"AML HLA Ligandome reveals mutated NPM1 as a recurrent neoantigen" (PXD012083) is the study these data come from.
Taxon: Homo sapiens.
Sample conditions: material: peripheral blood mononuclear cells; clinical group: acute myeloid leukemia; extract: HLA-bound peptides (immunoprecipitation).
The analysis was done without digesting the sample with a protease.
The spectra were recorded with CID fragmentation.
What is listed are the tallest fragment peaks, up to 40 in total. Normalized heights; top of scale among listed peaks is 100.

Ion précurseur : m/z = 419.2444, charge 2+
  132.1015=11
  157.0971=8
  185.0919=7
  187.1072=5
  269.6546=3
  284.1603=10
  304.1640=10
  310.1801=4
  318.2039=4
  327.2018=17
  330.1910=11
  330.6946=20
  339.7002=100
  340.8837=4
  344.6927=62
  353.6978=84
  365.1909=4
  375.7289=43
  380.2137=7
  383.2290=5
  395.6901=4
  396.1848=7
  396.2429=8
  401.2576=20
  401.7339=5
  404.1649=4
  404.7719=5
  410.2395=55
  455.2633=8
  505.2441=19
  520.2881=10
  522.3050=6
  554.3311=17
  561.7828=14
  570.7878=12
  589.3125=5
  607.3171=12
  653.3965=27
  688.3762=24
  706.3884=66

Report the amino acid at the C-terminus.
Leucine or isoleucine, symbol L/I.

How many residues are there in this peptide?
The peptide has 8 residues.

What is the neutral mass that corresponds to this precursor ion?
836.474 Da, which is the difference m/z − 1.00728 multiplied by 2.

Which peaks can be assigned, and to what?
{"y1 +L": 132.1015, "y3 +SV": 318.2039, "y4 +H": 455.2633, "y5 +V": 554.3311, "y6 +V": 653.3965, "y6^2": 327.2018, "y7^2 +P": 375.7289, "b2 +SP": 185.0919, "b3 +V": 284.1603, "b4 +V": 383.2290, "b5 +H": 520.2881, "b6 +S": 607.3171, "b6^2": 304.1640, "b7 +V": 706.3884, "b7^2": 353.6978, "b6-H2O": 589.3125, "b7-H2O": 688.3762, "b7-H2O^2": 344.6927, "a2": 157.0971, "prec-H2O^2": 410.2395, "internal SV": 187.1072}

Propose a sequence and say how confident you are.
SPVVHSVL (99%)

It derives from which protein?
Adhesion G-protein coupled receptor G5 (ADGRG5, Q8IZF4), residues 408 to 415.

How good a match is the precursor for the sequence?
From the calculated m/z, 419.2451, an error of -1.6 ppm follows.

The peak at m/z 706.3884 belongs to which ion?
That peak, m/z 706.3884, is b7: the first 7 residues (SPVVHSV), charge 1+.